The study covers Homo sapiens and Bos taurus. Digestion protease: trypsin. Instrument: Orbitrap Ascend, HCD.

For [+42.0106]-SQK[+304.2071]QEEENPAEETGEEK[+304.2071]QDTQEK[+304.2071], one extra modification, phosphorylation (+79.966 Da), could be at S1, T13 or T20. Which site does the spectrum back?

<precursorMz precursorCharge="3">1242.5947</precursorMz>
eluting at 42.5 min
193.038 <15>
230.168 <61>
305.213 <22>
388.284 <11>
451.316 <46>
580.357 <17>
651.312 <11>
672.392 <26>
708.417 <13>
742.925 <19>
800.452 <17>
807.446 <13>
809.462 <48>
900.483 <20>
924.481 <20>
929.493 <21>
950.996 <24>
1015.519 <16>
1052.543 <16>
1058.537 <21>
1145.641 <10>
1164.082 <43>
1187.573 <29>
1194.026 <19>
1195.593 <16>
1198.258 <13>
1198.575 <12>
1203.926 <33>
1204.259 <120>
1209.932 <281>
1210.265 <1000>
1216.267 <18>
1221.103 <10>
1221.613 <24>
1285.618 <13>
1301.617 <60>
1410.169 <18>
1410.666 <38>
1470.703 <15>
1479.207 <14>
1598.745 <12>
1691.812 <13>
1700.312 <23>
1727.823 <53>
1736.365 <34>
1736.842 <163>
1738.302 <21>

The site is S1, and the peptide is written [+42.0106]-S[+79.9663]QK[+304.2071]QEEENPAEETGEEK[+304.2071]QDTQEK[+304.2071]. Placement on S1 fits y11++ at 950.996, y12++ at 1015.519 and y15++ at 1164.082; placement on T13 does not. y4 at 809.462, y11++ at 950.996 and y15++ at 1164.082 will fit S1 but will not fit T20.

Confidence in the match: 99%
Peak assignments: 305.213 [whole tag], 451.316 [y1], 580.357 [y2], 651.312 [b8-H3PO4++], 672.392 [b3-H3PO4], 708.417 [y3], 742.925 [y7++], 800.452 [b4-H3PO4], 807.446 [y8++], 809.462 [y4], 900.483 [y10++], 924.481 [y5], 929.493 [b5-H3PO4], 950.996 [y11++], 1015.519 [y12++], 1052.543 [y6], 1058.537 [b6-H3PO4], 1164.082 [y15++], 1187.573 [b7-H3PO4], 1209.932 [precursor-H3PO4+++], 1210.265 [precursor-H3PO4+++ 13C], 1221.103 [y16++], 1221.613 [y16++ 13C], 1285.618 [y17++], 1301.617 [b8-H3PO4], 1410.169 [b19-H3PO4++], 1410.666 [b19-H3PO4++ 13C], 1598.745 [b11-H3PO4]